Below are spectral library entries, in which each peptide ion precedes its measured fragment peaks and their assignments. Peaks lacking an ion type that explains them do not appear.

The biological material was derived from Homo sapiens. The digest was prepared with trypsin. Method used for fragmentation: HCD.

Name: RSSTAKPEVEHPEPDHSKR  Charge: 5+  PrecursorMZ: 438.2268
```
110.072 | 100 [Imm-H]
157.109 | 6 [y1-18]
158.093 | 4 [y1-17]
175.120 | 48 [y1]
199.109 | 77 [int. PE-28]
227.104 | 80 [int. PE]
249.101 | 8 [int. EH-18]
264.158 | 7 [y4^2+]
267.113 | 7 [int. EH]
326.175 | 10 [int. PEV]
331.172 | 6 [b3]
370.199 | 8 [y6^2+]
390.249 | 40 [y3]
432.226 | 31 [b4]
455.220 | 6 [int. PEVE]
475.265 | 45 [a5]
503.263 | 74 [b5]
527.308 | 61 [y4]
592.277 | 44 [int. PEVEH]
631.356 | 46 [b6]
721.380 | 7 [y6-18]
722.363 | 5 [y6-17]
739.393 | 69 [y6]
947.476 | 7 [y8-18]
965.489 | 17 [y8]
```
Confidence: 99%

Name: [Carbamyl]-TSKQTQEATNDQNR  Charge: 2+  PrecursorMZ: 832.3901
```
175.120 | 12 [y1]
289.163 | 10 [y2]
342.179 | 10 [b3-18]
360.190 | 24 [b3]
417.223 | 20 [y3]
532.252 | 10 [y4]
646.292 | 24 [y5]
717.357 | 6 [b6]
747.343 | 49 [y6]
818.380 | 71 [y7]
929.415 | 7 [y8-18]
947.423 | 70 [y8]
1058.455 | 9 [y9-17]
1075.483 | 51 [y9]
1176.531 | 100 [y10]
1287.564 | 23 [y11-17]
1304.590 | 55 [y11]
```
Confidence: 98%

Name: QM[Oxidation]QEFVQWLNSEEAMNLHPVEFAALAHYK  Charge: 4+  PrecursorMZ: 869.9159
```
120.081 | 7 [Imm-F]
159.092 | 100 [Imm-W]
202.082 | 5 [int. NS]
228.134 | 9 [int. VQ]
258.110 | 7 [int. QE]
259.074 | 6 [b2-17]
272.176 | 7 [int. WL-28]
276.101 | 6 [b2]
287.150 | 4 [int. QW-28]
300.170 | 4 [int. WL]
301.129 | 6 [int. HY]
310.176 | 7 [y2]
315.145 | 4 [int. QW]
387.132 | 10 [b3-17]
404.160 | 3 [b3]
405.180 | 9 [int. QEF]
414.213 | 4 [int. VQW]
447.236 | 12 [y3]
515.191 | 5 [b4-18]
516.177 | 15 [b4-17]
518.272 | 7 [y4]
533.198 | 5 [b4]
662.258 | 7 [b5-18]
663.245 | 11 [b5-17]
680.271 | 19 [b5]
691.863 | 4 [y12^2+]
702.395 | 6 [y6]
761.326 | 6 [b6-18]
762.318 | 7 [b6-17]
773.432 | 3 [y7]
779.339 | 13 [b6]
889.385 | 13 [b7-18]
906.470 | 6 [y16^2+]
906.972 | 7 [y16^2+ isotope]
907.393 | 32 [b7]
920.497 | 5 [y8]
970.978 | 6 [y17^2+]
1035.518 | 4 [y18^2+]
1036.016 | 7 [y18^2+ isotope]
1079.023 | 7 [y19^2+]
1079.524 | 11 [y19^2+ isotope]
1093.485 | 5 [b8]
1094.491 | 5 [b8 isotope]
1127.545 | 11 [y20-17^2+]
1136.050 | 16 [y20^2+]
1245.665 | 35 [y11]
1382.731 | 9 [y12]
```
Confidence: 99%

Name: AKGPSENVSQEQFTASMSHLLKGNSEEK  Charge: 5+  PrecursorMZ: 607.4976
```
110.072 | 10 [Imm-H]
120.081 | 52 [b3-18^2+]
129.102 | 87 [y1-18]
147.113 | 12 [y1]
186.124 | 14 [int. KG]
200.140 | 20 [b2]
216.098 | 41 [int. SQ]
221.128 | 20 [b5^2+]
231.113 | 24 [int. FT-18]
240.098 | 37 [int. QE-18]
242.114 | 10 [int. GPS]
249.123 | 11 [int. FT]
258.109 | 17 [int. QE]
258.145 | 28 [y2-18]
276.156 | 33 [y2]
338.182 | 11 [int. SHL]
345.140 | 13 [int. SQE]
492.229 | 10 [y4]
570.289 | 18 [b6]
577.813 | 17 [y10^2+]
621.330 | 27 [y11^2+]
645.282 | 11 [y6-18]
663.295 | 64 [y6]
667.308 | 19 [b7-17]
684.331 | 71 [b7]
686.848 | 28 [y12^2+]
730.364 | 100 [y13^2+]
756.878 | 12 [y14-18^2+]
757.382 | 14 [y14-18^2+ isotope]
765.883 | 91 [y14^2+]
783.400 | 34 [b8]
791.390 | 38 [y7]
807.404 | 10 [y15-18^2+]
807.901 | 11 [y15-17^2+]
816.407 | 77 [y15^2+]
880.939 | 11 [y16-18^2+]
889.941 | 47 [y16^2+]
904.474 | 48 [y8]
945.456 | 16 [y26^3+]
1017.559 | 28 [y9]
1154.622 | 11 [y10]
```
Confidence: 99%